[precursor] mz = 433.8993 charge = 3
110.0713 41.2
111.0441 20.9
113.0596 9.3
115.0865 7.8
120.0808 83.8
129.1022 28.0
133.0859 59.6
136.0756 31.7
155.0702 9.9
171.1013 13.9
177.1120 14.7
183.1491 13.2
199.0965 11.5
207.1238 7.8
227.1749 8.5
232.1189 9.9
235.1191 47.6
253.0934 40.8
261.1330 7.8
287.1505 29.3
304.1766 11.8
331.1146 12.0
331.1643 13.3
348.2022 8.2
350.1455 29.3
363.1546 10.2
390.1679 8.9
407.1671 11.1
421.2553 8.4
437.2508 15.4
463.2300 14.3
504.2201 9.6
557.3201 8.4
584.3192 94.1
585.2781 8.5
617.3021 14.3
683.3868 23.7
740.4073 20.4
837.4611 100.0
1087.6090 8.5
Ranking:
1. LPHDPGVFRVY	99%
Chemical formula: C62H90N16O15; Precursor error: -0.8 ppm; Matched intensity: 69%; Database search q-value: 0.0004; Source protein: ETS domain-containing transcription factor ERF (ERF, P50548); Taxon: Homo sapiens; Residues whose order the peaks leave open: L1-H3, R9-Y11
Fragment annotation:
437.2508 y(3)+ +RVY
584.3192 y(4)+ +F
683.3868 y(5)+ +V
740.4073 y(6)+ +G
837.4611 y(7)+ +P
348.2022 b(3)+ +LPH
463.2300 b(4)+ +D
232.1189 b(4)++
617.3021 b(6)+ +PG
183.1491 a(2)+
207.1238 internal PH-CO
235.1191 internal PH
253.0934 internal HD
304.1766 internal FR
350.1455 internal PHD
407.1671 internal HDPG
504.2201 internal PHDPG
557.3201 internal PGVFR
110.0713 H immonium
120.0808 F immonium
136.0756 Y immonium

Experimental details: Source species: Homo sapiens. Conditions of this sample: material: lung tumor tissue; clinical group: non-small cell lung carcinoma; extract: MHC class I immunoprecipitation (W6/32), eluted peptides. The analysis was done without digesting the sample with a protease. What were the spectra measured on? orbitrap.